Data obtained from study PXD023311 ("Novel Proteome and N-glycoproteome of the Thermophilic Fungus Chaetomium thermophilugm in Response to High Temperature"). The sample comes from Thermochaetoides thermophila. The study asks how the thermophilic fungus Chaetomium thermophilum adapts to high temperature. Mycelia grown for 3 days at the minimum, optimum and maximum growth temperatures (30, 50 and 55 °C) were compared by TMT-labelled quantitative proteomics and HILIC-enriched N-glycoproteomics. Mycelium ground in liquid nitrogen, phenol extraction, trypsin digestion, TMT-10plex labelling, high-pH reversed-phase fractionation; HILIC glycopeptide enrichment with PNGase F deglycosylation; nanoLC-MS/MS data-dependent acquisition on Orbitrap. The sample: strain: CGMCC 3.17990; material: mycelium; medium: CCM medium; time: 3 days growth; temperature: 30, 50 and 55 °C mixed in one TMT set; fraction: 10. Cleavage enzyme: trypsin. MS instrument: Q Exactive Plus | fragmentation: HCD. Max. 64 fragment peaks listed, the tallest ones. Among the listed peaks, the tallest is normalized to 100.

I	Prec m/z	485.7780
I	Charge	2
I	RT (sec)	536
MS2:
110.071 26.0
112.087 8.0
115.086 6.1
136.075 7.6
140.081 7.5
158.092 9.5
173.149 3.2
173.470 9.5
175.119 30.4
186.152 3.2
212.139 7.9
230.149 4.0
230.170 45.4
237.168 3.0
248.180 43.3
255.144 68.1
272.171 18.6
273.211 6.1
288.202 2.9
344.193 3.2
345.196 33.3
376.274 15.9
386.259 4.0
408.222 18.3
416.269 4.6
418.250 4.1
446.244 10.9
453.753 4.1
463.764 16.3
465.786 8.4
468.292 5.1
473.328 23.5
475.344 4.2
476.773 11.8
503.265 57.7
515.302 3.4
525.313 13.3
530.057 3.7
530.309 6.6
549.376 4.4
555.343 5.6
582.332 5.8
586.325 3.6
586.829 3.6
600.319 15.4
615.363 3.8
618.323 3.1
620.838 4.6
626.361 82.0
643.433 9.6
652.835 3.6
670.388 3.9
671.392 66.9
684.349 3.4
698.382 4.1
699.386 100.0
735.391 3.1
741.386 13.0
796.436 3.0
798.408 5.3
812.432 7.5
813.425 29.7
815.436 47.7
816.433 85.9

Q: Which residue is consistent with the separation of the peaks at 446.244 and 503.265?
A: A gap of 57.021 fits glycine (G), residue mass 57.021.

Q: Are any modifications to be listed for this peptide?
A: Affirmative: a TMT 6/10/11-plex tag on the N-terminus.

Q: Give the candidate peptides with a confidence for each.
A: [TMT6plex]-DTGPVPR [99%]

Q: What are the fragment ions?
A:
m/z 112.087: R-NH3 immonium
m/z 158.092: y1-NH3+
m/z 175.119: y1+
m/z 230.170: cleaved tag
m/z 255.144: y2-NH3+
m/z 272.171: y2+
m/z 345.196: b1+
m/z 418.250: a2+
m/z 446.244: b2+
m/z 468.292: y4+
m/z 476.773: precursor-H2O++
m/z 503.265: b3+
m/z 525.313: y5+
m/z 600.319: b4+
m/z 626.361: y6+
m/z 671.392: a5+
m/z 699.386: b5+
m/z 796.436: b6+